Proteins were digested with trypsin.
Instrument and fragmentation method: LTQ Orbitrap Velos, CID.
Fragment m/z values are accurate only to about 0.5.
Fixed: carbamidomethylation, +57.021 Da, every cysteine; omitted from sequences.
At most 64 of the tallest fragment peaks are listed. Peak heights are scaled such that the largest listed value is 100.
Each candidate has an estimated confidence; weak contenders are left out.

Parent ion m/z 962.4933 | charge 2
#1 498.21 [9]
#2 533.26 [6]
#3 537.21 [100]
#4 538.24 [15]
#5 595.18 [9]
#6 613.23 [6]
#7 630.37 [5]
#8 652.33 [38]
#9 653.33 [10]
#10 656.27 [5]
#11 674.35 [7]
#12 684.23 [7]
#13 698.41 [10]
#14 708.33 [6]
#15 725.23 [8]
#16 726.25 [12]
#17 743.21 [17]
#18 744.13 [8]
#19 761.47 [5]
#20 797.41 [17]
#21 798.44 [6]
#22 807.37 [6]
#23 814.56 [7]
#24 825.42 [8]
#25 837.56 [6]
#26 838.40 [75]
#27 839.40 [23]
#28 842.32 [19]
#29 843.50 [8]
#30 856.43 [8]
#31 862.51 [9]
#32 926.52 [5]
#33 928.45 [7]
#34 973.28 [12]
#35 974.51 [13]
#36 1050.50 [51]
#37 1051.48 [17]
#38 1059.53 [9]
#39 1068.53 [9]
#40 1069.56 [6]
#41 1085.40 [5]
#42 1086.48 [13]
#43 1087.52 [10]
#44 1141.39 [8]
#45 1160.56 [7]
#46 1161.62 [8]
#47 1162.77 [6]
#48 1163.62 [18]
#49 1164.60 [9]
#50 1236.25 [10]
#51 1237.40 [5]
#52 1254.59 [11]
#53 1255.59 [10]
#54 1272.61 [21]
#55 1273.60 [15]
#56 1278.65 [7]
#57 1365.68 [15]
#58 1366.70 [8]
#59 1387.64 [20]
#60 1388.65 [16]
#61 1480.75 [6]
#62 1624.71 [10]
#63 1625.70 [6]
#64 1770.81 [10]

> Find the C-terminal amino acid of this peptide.
Lysine, K.

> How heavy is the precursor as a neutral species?
It comes to 1922.972 Da, via (m/z − 1.00728) × 2.

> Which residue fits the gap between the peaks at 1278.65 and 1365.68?
The residue matching the gap of 87.03 is serine (S), residue mass 87.03.

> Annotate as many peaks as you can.
y5 at 537.21, y6 +D at 652.33, y7 +W at 838.40, y9 +VI at 1050.50, y10 +L at 1163.62, y11 +D at 1278.65, y12 +S at 1365.68, y13 +D at 1480.75, y15 +GS at 1624.71, y16 2+ +V at 862.51, b8 at 761.47, b11 +LVI at 1086.48, b12 +W at 1272.61, b13 +D at 1387.64, y12-H2O 2+ at 674.35, b8-H2O at 743.21, b9-H2O at 856.43, b11-H2O at 1068.53, b12-H2O at 1254.59, y5 isotope at 538.24, y6 isotope at 653.33, b8-H2O isotope at 744.13, y7 isotope at 839.40, y9 isotope at 1051.48, b11 isotope at 1087.52, y10 isotope at 1164.60, b12-H2O isotope at 1255.59, b12 isotope at 1273.60, y12 isotope at 1366.70, b13 isotope at 1388.65, y15 isotope at 1625.70

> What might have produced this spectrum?
ISVGSDSDLVIWDPDAVK[Label:13C(6)15N(2)] (99%)

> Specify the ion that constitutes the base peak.
m/z 537.21 represents y5, namely the last 5 residues (PDAVK), charge 1+.

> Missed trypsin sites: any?
Zero.

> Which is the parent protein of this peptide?
Dihydropyrimidinase-related protein 3 (DPYSL3, Q14195), residues 401 to 418.